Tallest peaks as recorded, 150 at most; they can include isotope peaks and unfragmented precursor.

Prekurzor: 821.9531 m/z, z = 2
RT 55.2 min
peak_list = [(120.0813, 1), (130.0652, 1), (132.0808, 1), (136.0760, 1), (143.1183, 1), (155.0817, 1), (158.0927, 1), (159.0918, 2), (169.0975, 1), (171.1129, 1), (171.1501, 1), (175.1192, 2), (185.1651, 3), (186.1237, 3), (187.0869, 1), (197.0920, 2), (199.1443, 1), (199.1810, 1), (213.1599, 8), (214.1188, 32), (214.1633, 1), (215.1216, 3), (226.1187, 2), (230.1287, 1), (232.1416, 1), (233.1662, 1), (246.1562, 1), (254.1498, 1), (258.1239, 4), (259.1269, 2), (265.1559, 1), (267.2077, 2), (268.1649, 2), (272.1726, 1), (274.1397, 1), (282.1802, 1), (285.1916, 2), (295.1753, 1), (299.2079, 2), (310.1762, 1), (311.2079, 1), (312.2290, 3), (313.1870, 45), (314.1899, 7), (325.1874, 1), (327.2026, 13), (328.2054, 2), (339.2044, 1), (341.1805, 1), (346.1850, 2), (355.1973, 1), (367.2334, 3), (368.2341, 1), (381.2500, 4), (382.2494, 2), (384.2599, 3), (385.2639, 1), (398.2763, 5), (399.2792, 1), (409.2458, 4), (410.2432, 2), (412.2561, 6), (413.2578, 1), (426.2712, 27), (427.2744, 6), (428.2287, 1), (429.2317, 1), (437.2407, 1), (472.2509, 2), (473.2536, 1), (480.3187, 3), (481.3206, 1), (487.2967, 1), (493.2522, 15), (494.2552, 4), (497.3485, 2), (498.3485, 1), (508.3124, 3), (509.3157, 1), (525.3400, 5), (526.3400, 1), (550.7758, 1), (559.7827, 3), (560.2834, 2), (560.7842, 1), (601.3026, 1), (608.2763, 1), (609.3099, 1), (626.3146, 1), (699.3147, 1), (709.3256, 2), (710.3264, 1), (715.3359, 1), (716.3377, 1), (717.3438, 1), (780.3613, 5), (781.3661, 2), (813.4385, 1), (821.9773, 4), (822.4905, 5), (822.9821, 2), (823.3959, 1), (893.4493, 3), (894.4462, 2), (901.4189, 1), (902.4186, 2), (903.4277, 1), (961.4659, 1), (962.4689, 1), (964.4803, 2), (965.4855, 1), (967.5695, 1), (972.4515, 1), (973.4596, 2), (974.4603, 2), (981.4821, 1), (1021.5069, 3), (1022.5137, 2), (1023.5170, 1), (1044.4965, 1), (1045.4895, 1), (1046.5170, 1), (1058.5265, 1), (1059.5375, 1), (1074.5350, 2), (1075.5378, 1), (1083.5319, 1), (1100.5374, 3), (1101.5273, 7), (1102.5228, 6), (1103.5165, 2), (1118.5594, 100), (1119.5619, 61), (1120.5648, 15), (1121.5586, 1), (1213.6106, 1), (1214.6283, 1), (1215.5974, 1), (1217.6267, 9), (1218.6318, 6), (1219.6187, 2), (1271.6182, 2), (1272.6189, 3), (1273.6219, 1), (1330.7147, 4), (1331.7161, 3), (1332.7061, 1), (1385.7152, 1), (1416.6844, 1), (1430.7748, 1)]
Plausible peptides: {"VNVLVPGAIATDFGGGR": "secure, 99%"}
Modifications: none
Error: +4.7 ppm
Cleavages seen: 14 of 16
Source protein: Dehydrogenase/oxidoreductase (FRAAL0541, Q0RT85)
Observed mass: 1641.892 Da
Order taken from the database: V1-N2
Ion assignments:
- 175.1192: y1
- 232.1416: y2
- 346.1850: y4
- 493.2522: y5
- 608.2763: y6
- 709.3256: y7
- 780.3613: y8
- 893.4493: y9
- 964.4803: y10
- 1021.5069: y11
- 1118.5594: y12
- 559.7827: y12(2+)
- 1217.6267: y13
- 1330.7147: y14
- 214.1188: b2
- 313.1870: b3
- 426.2712: b4
- 525.3400: b5
- 158.0927: y1-NH3
- 1101.5273: y12-NH3
- 550.7758: y12-H2O(2+)
- 197.0920: b2-NH3
- 295.1753: b3-H2O
- 409.2458: b4-NH3
- 508.3124: b5-NH3
- 186.1237: a2
- 285.1916: a3
- 398.2763: a4
- 497.3485: a5
- 813.4385: parent-NH3(2+)
- 155.0817: int(PG)
- 185.1651: int(VL-CO)
- 213.1599: int(VL)
- 226.1187: int(PGA)
- 254.1498: int(VPG)
- 312.2290: int(VLV)
- 325.1874: int(VPGA)
- 327.2026: int(NVL)
- 339.2044: int(PGAI)
- 367.2334: int(LVPG)
- 410.2432: int(PGAIA)
- 120.0813: imm. F
- 214.1633: int(VL) M+1
- 215.1216: b2 M+1
- 314.1899: b3 M+1
- 328.2054: int(NVL) M+1
- 368.2341: int(LVPG) M+1
- 399.2792: a4 M+1
- 427.2744: b4 M+1
- 494.2552: y5 M+1
- 498.3485: a5 M+1
- 509.3157: b5-NH3 M+1
- 526.3400: b5 M+1
- 560.2834: y12(2+) M+1
- 560.7842: y12(2+) M+2
- 710.3264: y7 M+1
- 781.3661: y8 M+1
- 894.4462: y9 M+1
- 965.4855: y10 M+1
- 1022.5137: y11 M+1
- 1023.5170: y11 M+2
- 1102.5228: y12-NH3 M+1
- 1103.5165: y12-NH3 M+2
- 1119.5619: y12 M+1
- 1120.5648: y12 M+2
- 1121.5586: y12 M+3
- 1218.6318: y13 M+1
- 1331.7161: y14 M+1
Another precursor seems to contribute: AWLGIGAAWNEPEAR, charge 2, m/z 820.91; its peaks: y2 246.1562, b2 258.1239, b4 428.2287, y4 472.2509, y6 715.3359, y7 901.4189, y8 972.4515

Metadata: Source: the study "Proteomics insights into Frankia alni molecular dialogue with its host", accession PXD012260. The sample was obtained from Frankia alni ACN14a. Conditions of this sample: strain: ACN14a. Cleaved with trypsin. The mass spectrometer used for acquisition was Q Exactive.